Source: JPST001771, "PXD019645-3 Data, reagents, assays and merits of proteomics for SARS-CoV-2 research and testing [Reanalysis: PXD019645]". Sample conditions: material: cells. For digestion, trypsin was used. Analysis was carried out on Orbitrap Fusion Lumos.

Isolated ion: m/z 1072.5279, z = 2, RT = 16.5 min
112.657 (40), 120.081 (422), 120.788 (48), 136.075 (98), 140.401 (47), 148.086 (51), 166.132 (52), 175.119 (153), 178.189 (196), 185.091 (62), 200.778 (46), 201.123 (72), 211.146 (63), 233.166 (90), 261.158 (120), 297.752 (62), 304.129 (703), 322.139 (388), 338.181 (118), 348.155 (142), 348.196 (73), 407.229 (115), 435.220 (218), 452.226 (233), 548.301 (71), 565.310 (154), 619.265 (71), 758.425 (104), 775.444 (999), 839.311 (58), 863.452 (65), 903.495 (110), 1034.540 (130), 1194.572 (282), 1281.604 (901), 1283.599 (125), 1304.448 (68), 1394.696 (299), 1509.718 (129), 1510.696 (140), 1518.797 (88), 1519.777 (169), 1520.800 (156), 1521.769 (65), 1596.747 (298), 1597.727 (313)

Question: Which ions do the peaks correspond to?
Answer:
y1+ +R 175.119
y2+ +Y 338.181
y3+ +N 452.226
y4+ +L 565.310
y6+ +PL 775.444
y7+ +Q 903.495
y8+ +M 1034.540
y9+ +C(+57.02) 1194.572
y10+ +S 1281.604
y11+ +I 1394.696
y12+ +D 1509.718
y13+ +S 1596.747
b3+ +SSF 322.139
b4+ +L 435.220
b5+ +L 548.301
b8+ +SDI 863.452
y6-NH3+ 758.425
b3-H2O+ 304.129
a4+ 407.229
int. LS 201.123
int. PL 211.146
int. FL-CO 233.166
int. FL 261.158
immonium F 120.081
immonium Y 136.075

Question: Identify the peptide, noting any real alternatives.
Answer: SSFLLSDISC(+57.02)MQPLLNYR
Estimated probability: 99%
Alternative assignments: none

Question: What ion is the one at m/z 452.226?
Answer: Peak at m/z 452.226, assigned y3+: the last 3 residues (NYR), charge 1+.

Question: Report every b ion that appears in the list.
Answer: b3, b4, b5 and b8.

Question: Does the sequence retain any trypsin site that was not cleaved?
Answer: None.